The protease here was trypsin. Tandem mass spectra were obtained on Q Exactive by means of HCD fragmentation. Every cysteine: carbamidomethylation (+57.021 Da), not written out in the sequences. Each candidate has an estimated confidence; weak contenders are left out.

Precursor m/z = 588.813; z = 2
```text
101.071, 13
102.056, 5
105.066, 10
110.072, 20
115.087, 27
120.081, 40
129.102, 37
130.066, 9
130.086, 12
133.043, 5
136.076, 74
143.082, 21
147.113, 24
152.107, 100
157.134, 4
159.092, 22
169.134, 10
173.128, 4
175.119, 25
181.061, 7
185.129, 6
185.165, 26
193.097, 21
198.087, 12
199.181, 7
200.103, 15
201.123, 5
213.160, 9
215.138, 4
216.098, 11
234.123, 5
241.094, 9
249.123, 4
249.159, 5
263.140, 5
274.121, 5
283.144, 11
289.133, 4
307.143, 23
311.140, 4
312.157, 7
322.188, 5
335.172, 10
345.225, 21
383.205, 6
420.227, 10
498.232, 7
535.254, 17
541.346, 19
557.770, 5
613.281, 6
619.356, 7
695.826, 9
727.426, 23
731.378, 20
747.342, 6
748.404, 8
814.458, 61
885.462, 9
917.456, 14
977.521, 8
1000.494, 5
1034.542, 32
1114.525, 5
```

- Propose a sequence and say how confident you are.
  AAGYSWK[Crotonyl]GLR
Match probability: 99%

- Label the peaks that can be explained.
  115.087	a2+
136.076	imm(Y)
143.082	b2+
159.092	imm(W)
175.119	y1+
200.103	b3+
345.225	y3+
541.346	y4+
727.426	y5+
814.458	y6+
977.521	y7+
1034.542	y8+

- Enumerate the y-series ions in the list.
  y1, y3, y4, y5, y6, y7 and y8.

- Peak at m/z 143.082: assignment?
  m/z 143.082: b2+, the first 2 residues (AA), charge 1+.

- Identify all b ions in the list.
  b2 and b3.